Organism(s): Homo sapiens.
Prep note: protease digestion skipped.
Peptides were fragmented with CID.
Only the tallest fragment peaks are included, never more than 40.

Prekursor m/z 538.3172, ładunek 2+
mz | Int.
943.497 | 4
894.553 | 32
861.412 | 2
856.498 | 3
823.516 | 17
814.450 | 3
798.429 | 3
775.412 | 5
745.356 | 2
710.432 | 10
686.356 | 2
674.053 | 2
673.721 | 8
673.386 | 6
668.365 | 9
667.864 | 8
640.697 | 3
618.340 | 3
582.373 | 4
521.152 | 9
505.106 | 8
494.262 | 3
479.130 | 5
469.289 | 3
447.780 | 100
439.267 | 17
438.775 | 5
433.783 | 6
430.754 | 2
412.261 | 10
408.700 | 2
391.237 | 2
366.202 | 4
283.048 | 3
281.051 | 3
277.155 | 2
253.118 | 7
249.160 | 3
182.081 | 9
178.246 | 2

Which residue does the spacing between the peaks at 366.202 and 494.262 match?
Gap 128.060: glutamine (Q), residue mass 128.059.

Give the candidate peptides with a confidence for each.
ARLQLQLAY
Estimated confidence: very strong, 99%

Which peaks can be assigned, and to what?
182.081: y(1); 253.118: y(2); 366.202: y(3); 412.261: b(7)++; 438.775: b(8)-H2O++; 439.267: b(8)-NH3++; 447.780: b(8)++; 469.289: b(4); 494.262: y(4); 582.373: b(5); 710.432: b(6); 823.516: b(7); 894.553: b(8)

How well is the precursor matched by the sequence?
The theoretical value, m/z 538.3166, yields a relative error of +1.2 ppm.

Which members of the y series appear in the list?
y1, y2, y3 and y4.

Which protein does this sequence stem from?
Major vault protein (MVP, Q14764), residues 535 to 543.

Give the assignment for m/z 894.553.
m/z 894.553 is b(8): the first 8 residues (ARLQLQLA), charge 1+.